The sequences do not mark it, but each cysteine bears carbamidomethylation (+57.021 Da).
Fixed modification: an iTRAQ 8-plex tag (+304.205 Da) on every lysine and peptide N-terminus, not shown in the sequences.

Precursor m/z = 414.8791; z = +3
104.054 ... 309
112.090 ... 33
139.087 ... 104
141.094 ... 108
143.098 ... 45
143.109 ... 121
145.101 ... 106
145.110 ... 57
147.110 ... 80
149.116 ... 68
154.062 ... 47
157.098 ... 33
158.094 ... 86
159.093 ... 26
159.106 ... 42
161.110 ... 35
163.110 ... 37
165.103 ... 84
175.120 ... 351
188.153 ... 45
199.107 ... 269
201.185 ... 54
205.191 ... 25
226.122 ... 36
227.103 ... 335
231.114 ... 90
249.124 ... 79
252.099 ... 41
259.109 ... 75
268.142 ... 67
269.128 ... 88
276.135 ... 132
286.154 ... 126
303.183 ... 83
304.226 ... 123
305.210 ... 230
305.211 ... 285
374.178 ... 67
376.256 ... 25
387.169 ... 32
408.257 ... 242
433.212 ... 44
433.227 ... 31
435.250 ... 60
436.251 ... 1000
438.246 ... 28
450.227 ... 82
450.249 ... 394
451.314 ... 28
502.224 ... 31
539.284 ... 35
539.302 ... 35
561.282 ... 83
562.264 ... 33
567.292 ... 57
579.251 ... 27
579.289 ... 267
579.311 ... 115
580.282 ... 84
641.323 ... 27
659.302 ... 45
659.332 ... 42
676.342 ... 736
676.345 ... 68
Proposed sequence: MMPEFQR (very high, 99%)
Modifications: only the fixed ones
Chemical formula: C47[13C]7H87N14[15N]O14S2
Monoisotopic mass: 1241.6204 Da
Error: -3.9 ppm
Explained intensity: 64%
Protein match: 5'-nucleotidase (NT5C3A, A0ABI7WGX9)
Position in protein: 46-52
Species: Felis catus
Assigned peaks: 175.12 -> y1; 303.18 -> y2; 450.25 -> y3; 579.29 -> y4; 676.34 -> y5; 436.25 -> b1; 567.29 -> b2; 158.09 -> y1-NH3; 286.15 -> y2-NH3; 433.21 -> y3-NH3; 561.28 -> y4-H2O; 562.26 -> y4-NH3; 659.30 -> y5-NH3; 408.26 -> a1; 539.30 -> a2; 199.11 -> PE-CO internal; 227.10 -> PE internal; 276.14 -> FQ internal; 104.05 -> immonium M; 305.21 -> cleaved tag

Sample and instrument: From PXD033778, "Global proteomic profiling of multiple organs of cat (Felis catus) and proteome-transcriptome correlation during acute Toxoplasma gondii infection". The sample derives from Felis catus. Recorded for this sample: time: 7 days post-infection. Peptides were generated by digestion with trypsin. MS instrument: TripleTOF 5600.